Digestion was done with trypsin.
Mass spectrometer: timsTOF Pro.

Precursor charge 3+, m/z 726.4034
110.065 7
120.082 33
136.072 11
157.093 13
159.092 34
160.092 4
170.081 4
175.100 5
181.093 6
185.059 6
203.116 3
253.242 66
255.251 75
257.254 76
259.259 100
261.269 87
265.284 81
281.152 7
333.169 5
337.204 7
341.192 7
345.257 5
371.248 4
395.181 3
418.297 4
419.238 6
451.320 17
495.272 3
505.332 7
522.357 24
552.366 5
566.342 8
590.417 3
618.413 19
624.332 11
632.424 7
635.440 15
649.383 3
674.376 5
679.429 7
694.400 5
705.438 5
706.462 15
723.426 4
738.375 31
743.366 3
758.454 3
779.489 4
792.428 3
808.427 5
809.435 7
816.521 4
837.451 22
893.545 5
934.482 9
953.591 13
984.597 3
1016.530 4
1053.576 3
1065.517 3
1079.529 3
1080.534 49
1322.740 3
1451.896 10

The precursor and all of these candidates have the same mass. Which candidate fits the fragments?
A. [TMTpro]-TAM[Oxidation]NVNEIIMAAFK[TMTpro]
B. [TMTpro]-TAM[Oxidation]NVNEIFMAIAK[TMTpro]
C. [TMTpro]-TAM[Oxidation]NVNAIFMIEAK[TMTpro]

[TMTpro]-TAM[Oxidation]NVNEIFMAIAK[TMTpro], choice B.

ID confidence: near certain
Peak assignments:
- y1, 451.320
- y2, 522.357
- y3, 635.440
- y6, 984.597
- b3, 624.332
- b4, 738.375
- b5, 837.451
- b7, 1080.534
- y2-NH3, 505.332
- y3-NH3, 618.413
- y9-H2O, 1322.740
- b4-CH4SO, 674.376
- b7-CH4SO, 1016.530
- immonium F, 120.082